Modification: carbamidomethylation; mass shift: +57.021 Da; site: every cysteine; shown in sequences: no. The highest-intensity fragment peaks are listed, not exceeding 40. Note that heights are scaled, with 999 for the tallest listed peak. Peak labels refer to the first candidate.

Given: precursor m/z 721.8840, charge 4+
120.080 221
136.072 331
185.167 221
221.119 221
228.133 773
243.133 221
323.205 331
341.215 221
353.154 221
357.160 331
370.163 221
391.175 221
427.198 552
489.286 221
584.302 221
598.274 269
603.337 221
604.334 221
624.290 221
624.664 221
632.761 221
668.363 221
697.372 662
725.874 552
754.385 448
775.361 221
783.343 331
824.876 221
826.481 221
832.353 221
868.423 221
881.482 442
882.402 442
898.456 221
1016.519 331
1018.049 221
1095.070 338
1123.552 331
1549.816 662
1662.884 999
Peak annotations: y3+ at 489.286 | y4+ at 603.337 | y9++ at 604.334 | y10++ at 668.363 | y11++ at 725.874 | y13+ at 1662.884 | y14++ at 881.482 | b2+ at 228.133 | b3+ at 341.215 | b6+ at 697.372 | b7+ at 754.385 | b11+ at 1123.552 | b15+ at 1549.816 | b3-H2O+ at 323.205 | internal PCV at 357.160 | imm F at 120.080
Match: INLPCVGPSGQVLVDQFDTLKNWKR (90%)
PTMs: only the fixed ones | Calculated mass: 2883.5065 Da | Precursor mass error: +0.1 ppm | Precursor neutral mass: 2883.507 Da | Order taken from the database: I1-N2, P4-V6, P8-Q11, L13-V14, F17-K21, W23-R25

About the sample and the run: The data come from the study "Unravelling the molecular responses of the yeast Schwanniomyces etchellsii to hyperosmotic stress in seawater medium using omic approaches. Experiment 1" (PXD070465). Recorded for this sample: organism: Schwanniomyces etchellsii; strain: CECT 11406; material: yeast cells. Proteins were cut into peptides with trypsin. Mass spectrometer used: TripleTOF 6600+.